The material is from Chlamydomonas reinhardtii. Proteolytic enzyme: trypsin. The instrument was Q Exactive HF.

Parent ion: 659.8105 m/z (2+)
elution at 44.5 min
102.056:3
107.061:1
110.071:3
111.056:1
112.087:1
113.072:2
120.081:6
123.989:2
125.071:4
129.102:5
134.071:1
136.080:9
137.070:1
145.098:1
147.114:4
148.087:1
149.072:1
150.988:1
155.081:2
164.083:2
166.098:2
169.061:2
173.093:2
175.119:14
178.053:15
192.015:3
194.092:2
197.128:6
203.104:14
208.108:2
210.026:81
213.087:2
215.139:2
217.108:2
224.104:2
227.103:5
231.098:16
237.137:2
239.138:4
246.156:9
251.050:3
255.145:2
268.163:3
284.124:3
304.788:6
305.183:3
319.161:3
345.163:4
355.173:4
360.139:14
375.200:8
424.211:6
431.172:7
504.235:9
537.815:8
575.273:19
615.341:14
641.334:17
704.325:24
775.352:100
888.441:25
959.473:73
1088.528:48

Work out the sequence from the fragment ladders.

Precursor m/z = 659.8105, charge = 2+, neutral mass = 1317.606 Da.

y ladder, starting at 19.018 for water plus a proton, read from the C-terminus:
y1 175.119: +156.101 = R
y2 246.156: +71.037 = A
y3 375.200: +129.044 = E
y4 504.235: +129.035 = E
y5 575.273: +71.038 = A
y6 704.325: +129.052 = E
y7 775.352: +71.027 = A
y8 888.441: +113.089 = L/I
y9 959.473: +71.032 = A
y10 1088.528: +129.055 = E
Delta mass, final y ion to intact peptide (MH+): 230.09 = a gap (could be E + T, in either order)

The b series is read from the N-terminus and starts from a proton (1.007):
b2 231.098: +230.091 = a gap (could be E + T, or M + V, in either order)
b3 360.139: +129.041 = E
b4 431.172: +71.033 = A

Together the steps give <gap 230.091>EALAEAEEAR, with each open stretch written as its mass. Leu and Ile weigh the same, so both are written L.

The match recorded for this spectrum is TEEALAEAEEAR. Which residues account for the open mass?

The gap of 230.091 is TE, calculated 230.090.
The peptide's calculated mass is 1317.605 Da.

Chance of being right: 0.99
Fragment annotation: 102.056 = imm. E, 112.087 = imm. R-NH3, 175.119 = y1, 203.104 = a2, 213.087 = b2-H2O, 231.098 = b2, 246.156 = y2, 360.139 = b3, 375.200 = y3, 431.172 = b4, 504.235 = y4, 575.273 = y5, 704.325 = y6, 775.352 = y7, 888.441 = y8, 959.473 = y9, 1088.528 = y10